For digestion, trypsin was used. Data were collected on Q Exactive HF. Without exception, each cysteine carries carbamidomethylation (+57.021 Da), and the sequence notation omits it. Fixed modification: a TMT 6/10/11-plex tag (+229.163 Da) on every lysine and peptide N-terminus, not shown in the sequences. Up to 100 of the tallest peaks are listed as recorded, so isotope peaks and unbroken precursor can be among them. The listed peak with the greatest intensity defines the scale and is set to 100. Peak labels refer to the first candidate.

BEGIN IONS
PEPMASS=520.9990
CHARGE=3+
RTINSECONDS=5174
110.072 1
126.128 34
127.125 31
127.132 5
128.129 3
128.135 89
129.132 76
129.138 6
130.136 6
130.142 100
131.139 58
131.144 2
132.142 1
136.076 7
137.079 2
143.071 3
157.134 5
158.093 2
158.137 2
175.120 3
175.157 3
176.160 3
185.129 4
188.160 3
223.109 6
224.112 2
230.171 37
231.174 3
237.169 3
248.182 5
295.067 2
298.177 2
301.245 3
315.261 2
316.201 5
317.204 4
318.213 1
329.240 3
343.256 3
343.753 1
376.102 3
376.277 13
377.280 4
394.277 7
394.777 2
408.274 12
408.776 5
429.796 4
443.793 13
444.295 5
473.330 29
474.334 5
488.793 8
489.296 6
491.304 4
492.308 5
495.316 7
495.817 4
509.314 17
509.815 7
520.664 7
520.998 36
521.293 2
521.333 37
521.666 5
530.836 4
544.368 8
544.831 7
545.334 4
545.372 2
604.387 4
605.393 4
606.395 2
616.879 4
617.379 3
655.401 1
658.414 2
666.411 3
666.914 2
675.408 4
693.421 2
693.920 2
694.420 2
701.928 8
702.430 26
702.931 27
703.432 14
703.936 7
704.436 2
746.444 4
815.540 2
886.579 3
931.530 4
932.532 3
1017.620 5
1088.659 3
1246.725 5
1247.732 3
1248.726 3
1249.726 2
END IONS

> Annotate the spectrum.
tag reporter: 126.128
tag reporter: 127.125
tag reporter: 127.132
tag reporter: 128.129
tag reporter: 128.135
tag reporter: 129.132
tag reporter: 129.138
tag reporter: 130.136
tag reporter: 130.142
tag reporter: 131.139
tag reporter: 131.144
tag reporter iso1: 132.142
whole tag: 230.171
whole tag iso1: 231.174
y_2^2+: 237.169
a_1: 301.245
b_1: 329.240
b_2^2+: 343.753
y_1: 376.277
y_1 iso1: 377.280
b_3^2+: 408.274
b_3^2+ iso1: 408.776
b_4^2+: 443.793
b_4^2+ iso1: 444.295
y_2: 473.330
y_2 iso1: 474.334
b_5^2+: 509.314
b_5^2+ iso1: 509.815
parent^3+: 520.998
parent^3+ iso1: 521.333
parent^3+ iso2: 521.666
y_3: 544.368
b_6^2+: 544.831
b_6^2+ iso1: 545.334
y_3 iso1: 545.372
y_7^2+: 616.879
y_7^2+ iso1: 617.379
y_4: 675.408
y_5: 746.444
b_3: 815.540
b_4: 886.579
b_5: 1017.620
b_6: 1088.659

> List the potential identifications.
VKEAMAPK - confident

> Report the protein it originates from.
Beta-casein (CSN2, P02666, Bos taurus), residues 113 to 120.

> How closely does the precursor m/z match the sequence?
Using the theoretical m/z of 520.9965, one obtains an error of +4.7 ppm.

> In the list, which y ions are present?
y1, y2, y3, y4, y5 and y7.

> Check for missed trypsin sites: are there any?
It contains 1, located after K2.